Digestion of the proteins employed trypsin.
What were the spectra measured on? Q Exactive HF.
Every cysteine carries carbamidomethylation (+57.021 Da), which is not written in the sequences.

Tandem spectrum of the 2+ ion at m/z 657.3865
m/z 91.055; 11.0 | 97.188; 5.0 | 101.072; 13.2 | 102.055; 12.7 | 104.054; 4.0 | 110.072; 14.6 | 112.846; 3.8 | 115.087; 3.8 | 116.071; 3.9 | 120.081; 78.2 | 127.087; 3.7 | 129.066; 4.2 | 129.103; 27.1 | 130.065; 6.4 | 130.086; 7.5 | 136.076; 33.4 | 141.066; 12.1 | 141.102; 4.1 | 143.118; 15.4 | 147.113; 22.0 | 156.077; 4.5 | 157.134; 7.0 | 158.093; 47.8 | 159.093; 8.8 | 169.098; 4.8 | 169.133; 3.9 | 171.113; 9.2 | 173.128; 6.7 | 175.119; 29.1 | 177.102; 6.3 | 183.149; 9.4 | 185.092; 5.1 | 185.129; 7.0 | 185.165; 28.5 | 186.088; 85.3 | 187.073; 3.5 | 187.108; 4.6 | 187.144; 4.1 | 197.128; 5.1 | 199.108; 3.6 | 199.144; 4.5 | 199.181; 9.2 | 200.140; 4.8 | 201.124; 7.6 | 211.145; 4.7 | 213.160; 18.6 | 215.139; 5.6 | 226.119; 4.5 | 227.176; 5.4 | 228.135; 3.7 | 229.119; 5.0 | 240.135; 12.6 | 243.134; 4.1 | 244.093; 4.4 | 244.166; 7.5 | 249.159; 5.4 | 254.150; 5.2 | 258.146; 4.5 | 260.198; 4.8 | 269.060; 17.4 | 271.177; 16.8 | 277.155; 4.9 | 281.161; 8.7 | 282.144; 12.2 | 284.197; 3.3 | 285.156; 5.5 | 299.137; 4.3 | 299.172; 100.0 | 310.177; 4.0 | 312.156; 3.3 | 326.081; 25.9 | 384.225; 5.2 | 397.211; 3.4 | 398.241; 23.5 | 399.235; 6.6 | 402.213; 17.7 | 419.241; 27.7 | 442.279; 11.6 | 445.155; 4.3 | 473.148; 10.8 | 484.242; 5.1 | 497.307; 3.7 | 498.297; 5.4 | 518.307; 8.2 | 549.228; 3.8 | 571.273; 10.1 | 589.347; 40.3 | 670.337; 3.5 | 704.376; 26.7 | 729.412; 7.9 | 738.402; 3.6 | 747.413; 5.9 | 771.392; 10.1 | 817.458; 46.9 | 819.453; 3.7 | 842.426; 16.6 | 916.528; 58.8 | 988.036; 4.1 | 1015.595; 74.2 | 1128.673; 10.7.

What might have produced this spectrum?
NAIVVIDAVPFR
Chance of being right: 99%

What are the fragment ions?
immonium F	120.081
internal AV-CO	143.118
internal AI-CO	157.134
a2	158.093
internal VP-CO	169.133
internal AV	171.113
y1	175.119
internal AI	185.129
internal IV-CO	185.165
b2	186.088
internal DA	187.073
internal VP	197.128
internal VV	199.144
internal ID-CO	201.124
internal IV	213.160
internal ID	229.119
a3	271.177
b3-H2O	281.161
b3-NH3	282.144
internal AIV	284.197
b3	299.172
b4	398.241
y3-NH3	402.213
y3	419.241
b5	497.307
y4	518.307
y5	589.347
y6	704.376
y7	817.458
y8	916.528
y9	1015.595
y10	1128.673

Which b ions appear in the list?
b2, b3, b4 and b5.

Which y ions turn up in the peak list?
y1, y3, y4, y5, y6, y7, y8, y9 and y10.

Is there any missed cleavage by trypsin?
None were missed.